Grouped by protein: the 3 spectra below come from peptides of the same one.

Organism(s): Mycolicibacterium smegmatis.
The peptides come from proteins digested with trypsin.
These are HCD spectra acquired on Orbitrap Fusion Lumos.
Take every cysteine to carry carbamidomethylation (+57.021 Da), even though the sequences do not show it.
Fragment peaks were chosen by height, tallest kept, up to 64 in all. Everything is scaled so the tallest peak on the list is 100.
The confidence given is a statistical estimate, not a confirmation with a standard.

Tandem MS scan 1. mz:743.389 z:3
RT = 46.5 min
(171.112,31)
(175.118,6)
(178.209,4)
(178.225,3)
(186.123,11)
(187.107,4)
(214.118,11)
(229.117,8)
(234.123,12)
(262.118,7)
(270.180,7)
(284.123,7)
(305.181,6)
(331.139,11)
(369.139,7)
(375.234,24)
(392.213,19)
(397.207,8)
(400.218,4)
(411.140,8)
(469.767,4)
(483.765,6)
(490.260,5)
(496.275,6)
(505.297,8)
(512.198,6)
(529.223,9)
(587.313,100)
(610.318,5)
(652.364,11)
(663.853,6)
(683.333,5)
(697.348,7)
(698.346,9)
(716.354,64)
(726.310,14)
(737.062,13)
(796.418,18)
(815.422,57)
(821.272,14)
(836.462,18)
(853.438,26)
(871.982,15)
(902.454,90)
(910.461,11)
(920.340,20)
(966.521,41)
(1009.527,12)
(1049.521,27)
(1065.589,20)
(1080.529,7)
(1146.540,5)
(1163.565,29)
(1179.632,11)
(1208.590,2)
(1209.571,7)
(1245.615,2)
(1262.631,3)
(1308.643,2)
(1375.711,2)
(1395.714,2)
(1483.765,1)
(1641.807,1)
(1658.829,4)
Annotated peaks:
ion	m/z
y5	587.313
y8	902.454
y6	716.354
y7	815.422
b10	966.521
b2	171.112
y10	1163.565
y9	1049.521
b9	853.438
y3	375.234
b11	1065.589
internal NF-CO	234.123
internal VN	214.118
internal GK	186.123
b12	1179.632
y6-H2O	698.346
internal PADI	397.207
internal DI	229.117
internal NF	262.118
internal PAD	284.123
b3	270.180
b10++	483.765
b13++	663.853
internal PADIV	496.275
y1	175.118
y10-NH3	1146.540
y4	490.260
internal PADIVN	610.318
internal SV	187.107
internal VDGK	400.218
y15	1658.829
y11	1262.631
b14-H2O	1395.714
y11-NH3	1245.615
y12	1375.711
y15-NH3	1641.807
Putative peptide: AVVDGKPADIVNFSVEPDVTR [almost certain]

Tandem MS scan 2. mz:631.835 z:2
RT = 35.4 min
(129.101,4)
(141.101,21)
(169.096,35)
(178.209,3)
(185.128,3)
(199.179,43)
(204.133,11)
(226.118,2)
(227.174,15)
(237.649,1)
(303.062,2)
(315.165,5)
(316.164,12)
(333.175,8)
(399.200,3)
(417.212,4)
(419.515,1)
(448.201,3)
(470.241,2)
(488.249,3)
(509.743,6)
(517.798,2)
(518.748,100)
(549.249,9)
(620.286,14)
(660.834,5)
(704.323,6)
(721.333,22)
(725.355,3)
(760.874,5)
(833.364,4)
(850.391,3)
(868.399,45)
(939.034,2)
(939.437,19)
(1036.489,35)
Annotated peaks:
ion	m/z
y10++	518.748
y8	868.399
a2	199.179
internal PA	169.096
y10	1036.489
y7	721.333
internal PA-CO	141.101
y9	939.437
b2	227.174
y6	620.286
internal PAF	316.164
y2	204.133
y5	549.249
y3	333.175
y10-H2O++	509.743
y3-H2O	315.165
y1-H2O	129.101
internal PAFT	417.212
internal PAFTA	488.249
y4	448.201
y8-H2O	850.391
Putative peptide: IIPAFTATDEGK [almost certain]

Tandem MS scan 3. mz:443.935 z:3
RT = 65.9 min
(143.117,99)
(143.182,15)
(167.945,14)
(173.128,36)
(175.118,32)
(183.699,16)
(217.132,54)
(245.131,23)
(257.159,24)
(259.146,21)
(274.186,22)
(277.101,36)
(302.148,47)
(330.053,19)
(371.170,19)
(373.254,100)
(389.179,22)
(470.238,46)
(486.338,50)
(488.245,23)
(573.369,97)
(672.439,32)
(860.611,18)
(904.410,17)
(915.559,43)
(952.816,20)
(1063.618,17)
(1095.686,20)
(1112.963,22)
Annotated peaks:
ion	m/z
y3	373.254
a2	143.117
y5	573.369
y4	486.338
internal PFG	302.148
y9	915.559
y1	175.118
y6	672.439
y2-NH3	257.159
internal PFGSV	488.245
y2	274.186
internal PFGS	389.179
Putative peptide: GIPFGSVVSLVVR [almost certain]

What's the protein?
Sulfate-binding protein (MSMEG_4533, A0R0W7).

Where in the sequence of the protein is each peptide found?
IIPAFTATDEGK (66-77), AVVDGKPADIVNFSVEPDVTR (94-114), GIPFGSVVSLVVR (132-144).

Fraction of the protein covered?
Coverage 13% (46/349 residues).